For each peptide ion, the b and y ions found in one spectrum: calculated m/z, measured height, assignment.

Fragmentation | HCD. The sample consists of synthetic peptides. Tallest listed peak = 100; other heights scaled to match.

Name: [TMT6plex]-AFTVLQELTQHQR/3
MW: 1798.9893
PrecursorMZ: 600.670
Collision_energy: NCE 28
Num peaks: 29
175.119 7 y1
220.622 4 y3^2
284.651 1 y4^2
301.207 1 b1
303.178 17 y2
335.175 12 y5^2
391.717 15 y6^2
440.236 22 y3
448.276 3 b2
456.238 7 y7^2
520.268 10 y8^2
549.323 23 b3
568.295 21 y4
576.810 13 y9^2
648.392 100 b4
669.343 57 y5
749.417 8 b11^2
750.402 2 y12^2
761.476 47 b5
782.427 30 y6
813.446 6 b12^2
889.534 12 b6
911.469 32 y7
1018.577 16 b7
1039.528 19 y8
1131.661 3 b8
1152.612 4 y9
1232.709 1 b9
1360.767 1 b10

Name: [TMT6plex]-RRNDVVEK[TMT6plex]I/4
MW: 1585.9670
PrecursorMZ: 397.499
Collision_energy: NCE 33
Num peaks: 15
132.102 8 y1
257.819 100 b4^3
271.690 3 b2^2
290.842 13 b5^3
323.865 7 b6^3
366.879 23 b7^3
386.225 33 b4^2
435.759 13 b5^2
485.293 8 b6^2
485.965 22 b8^3
489.360 20 y2
549.815 10 b7^2
618.402 11 y3
717.471 2 y4
816.539 7 y5

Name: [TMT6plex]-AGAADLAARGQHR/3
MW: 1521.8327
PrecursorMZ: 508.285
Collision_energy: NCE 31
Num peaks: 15
175.119 27 y1
301.207 2 b1
312.178 1 y2
429.266 2 b3
454.762 100 y8^2
497.258 6 y4
500.303 2 b4
513.798 4 b9^2
606.338 8 b11^2
611.824 4 y12^2
615.330 53 b5
653.359 1 y5
674.868 35 b12^2
728.414 3 b6
799.451 2 b7

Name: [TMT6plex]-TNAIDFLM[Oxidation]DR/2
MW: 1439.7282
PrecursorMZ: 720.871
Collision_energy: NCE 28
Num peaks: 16
175.119 56 y1
290.146 6 y2
331.218 14 b1
445.261 8 b2
516.298 10 b3
629.382 13 b4
697.334 65 y5
744.409 100 b5
812.361 5 y6
891.477 12 b6
925.445 3 y7
996.482 3 y8
1004.561 10 b7
1110.525 3 y9
1151.597 2 b8
1266.624 9 b9

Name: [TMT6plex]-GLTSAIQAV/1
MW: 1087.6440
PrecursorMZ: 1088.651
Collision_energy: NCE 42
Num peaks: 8
118.086 2 y1
287.192 67 b1
400.276 55 b2
501.323 58 b3
588.355 100 b4
659.393 52 b5
772.477 9 b6
900.535 4 b7

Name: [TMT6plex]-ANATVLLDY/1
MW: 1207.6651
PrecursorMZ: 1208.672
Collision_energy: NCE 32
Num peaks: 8
301.207 11 b1
415.250 19 b2
486.287 28 b3
587.335 85 b4
686.403 100 b5
799.488 92 b6
912.572 32 b7
1027.599 46 b8

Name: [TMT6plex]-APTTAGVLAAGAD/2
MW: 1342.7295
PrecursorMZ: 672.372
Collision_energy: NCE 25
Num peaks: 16
134.045 8 y1
205.082 18 y2
262.103 16 y3
301.207 5 b1
333.140 37 y4
404.178 16 y5
499.308 5 b3
517.262 11 y6
600.355 5 b4
671.393 13 b5
728.414 55 b6
827.482 100 b7
940.567 39 b8
1011.604 39 b9
1082.641 13 b10
1139.662 3 b11

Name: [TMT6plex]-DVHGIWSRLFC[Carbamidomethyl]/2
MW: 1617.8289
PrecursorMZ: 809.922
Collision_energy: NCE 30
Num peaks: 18
179.048 26 y1
326.117 5 y2
345.197 100 b1
444.266 50 b2
469.258 6 b6^2
581.324 31 b3
590.825 42 b8^2
637.827 5 y10^2
638.346 24 b4
647.367 25 b9^2
682.334 7 y5
720.901 79 b10^2
751.430 29 b5
868.413 18 y6
981.497 7 y7
1038.519 48 y8
1175.578 35 y9
1274.646 41 y10

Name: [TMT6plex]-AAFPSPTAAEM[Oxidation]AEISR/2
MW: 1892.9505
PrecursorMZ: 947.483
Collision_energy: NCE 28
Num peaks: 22
175.119 6 y1
262.151 3 y2
301.207 23 b1
372.244 44 b2
375.235 9 y3
504.278 1 y4
519.313 100 b3
575.315 3 y5
596.287 2 y11^2
616.366 2 b4
703.398 13 b5
722.350 4 y6
761.864 3 y14^2
901.498 4 b7
972.535 3 b8
1043.572 2 b9
1172.615 3 b10
1191.567 5 y11
1375.652 16 y13
1519.730 2 b13
1522.721 2 y14
1593.758 1 y15

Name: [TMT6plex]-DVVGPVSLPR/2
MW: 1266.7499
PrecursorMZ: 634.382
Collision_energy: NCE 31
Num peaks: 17
175.119 19 y1
272.172 26 y2
345.197 76 b1
385.256 7 y3
444.266 65 b2
472.288 10 y4
543.334 80 b3
600.355 54 b4
668.409 29 y6
697.408 5 b5
725.430 93 y7
796.477 31 b6
824.499 95 y8
883.509 73 b7
923.567 100 y9
996.593 63 b8
1093.646 12 b9

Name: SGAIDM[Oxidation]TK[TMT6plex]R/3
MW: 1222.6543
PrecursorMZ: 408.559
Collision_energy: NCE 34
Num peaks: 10
145.061 68 b2
175.119 15 y1
216.098 21 b3
266.692 7 y2^2
317.216 5 y3^2
390.734 32 y4^2
448.247 100 y5^2
504.789 88 y6^2
540.308 62 y7^2
568.818 59 y8^2